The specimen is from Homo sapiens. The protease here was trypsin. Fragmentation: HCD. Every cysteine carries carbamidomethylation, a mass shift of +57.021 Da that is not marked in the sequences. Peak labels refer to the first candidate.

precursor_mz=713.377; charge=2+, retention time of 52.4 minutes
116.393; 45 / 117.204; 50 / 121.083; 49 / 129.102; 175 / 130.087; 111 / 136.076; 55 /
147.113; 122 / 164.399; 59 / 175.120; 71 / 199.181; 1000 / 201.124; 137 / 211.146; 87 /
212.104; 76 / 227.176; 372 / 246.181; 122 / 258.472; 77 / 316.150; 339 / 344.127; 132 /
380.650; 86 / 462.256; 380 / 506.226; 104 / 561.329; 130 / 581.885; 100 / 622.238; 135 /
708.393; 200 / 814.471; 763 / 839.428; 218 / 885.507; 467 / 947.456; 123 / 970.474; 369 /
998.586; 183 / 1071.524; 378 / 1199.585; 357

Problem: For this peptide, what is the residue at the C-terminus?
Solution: The residue is lysine (K).

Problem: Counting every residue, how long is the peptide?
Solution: Number of residues: 12.

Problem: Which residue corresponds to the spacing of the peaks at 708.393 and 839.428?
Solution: The peaks are 131.035 apart, matching methionine (M) with residue mass 131.040.

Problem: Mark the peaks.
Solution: y1 +K = 147.11, y2 +V = 246.18, y4 +SE = 462.26, y5 +V = 561.33, y6 +F = 708.39, y7 +M = 839.43, y8 +M = 970.47, y9 +T = 1071.52, y10 +Q = 1199.59, b2 +LI = 227.18, y1-H2O = 129.10, y1-NH3 = 130.09, a2 = 199.18, internal VSE = 316.15

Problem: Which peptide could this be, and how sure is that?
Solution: LIQTMMFVSEVK (confidence 99%)